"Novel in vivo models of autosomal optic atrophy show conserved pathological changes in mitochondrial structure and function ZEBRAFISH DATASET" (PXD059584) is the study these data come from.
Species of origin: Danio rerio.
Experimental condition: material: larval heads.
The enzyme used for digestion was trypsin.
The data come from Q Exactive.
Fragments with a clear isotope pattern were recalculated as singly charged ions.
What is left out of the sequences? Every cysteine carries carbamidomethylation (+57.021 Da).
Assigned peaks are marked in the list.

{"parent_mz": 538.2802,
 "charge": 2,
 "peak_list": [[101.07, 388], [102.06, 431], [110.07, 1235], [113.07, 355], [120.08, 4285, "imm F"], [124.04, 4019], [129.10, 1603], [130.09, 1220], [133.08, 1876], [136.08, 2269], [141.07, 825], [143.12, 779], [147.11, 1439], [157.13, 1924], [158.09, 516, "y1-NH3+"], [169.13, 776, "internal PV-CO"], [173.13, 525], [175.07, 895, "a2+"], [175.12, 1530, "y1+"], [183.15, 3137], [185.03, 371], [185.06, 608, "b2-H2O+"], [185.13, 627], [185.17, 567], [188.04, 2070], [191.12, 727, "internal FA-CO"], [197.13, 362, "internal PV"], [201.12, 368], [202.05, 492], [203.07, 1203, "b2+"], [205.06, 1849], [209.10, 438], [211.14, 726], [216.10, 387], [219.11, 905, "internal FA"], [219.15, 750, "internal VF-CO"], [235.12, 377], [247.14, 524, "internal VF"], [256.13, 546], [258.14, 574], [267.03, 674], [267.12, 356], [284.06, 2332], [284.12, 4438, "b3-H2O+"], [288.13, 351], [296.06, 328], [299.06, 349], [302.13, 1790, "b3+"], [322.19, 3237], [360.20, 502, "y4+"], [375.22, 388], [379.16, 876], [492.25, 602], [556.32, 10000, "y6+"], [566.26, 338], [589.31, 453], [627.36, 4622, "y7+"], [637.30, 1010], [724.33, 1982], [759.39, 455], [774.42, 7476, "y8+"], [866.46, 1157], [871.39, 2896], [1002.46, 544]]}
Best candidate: DSVFAPVGGAR (confident, 99%)
Modified residues: none
Chemical formula: C47H74N14O15
Precursor error: +0.0 ppm
Explained intensity: 46%
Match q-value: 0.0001
Organism: Danio rerio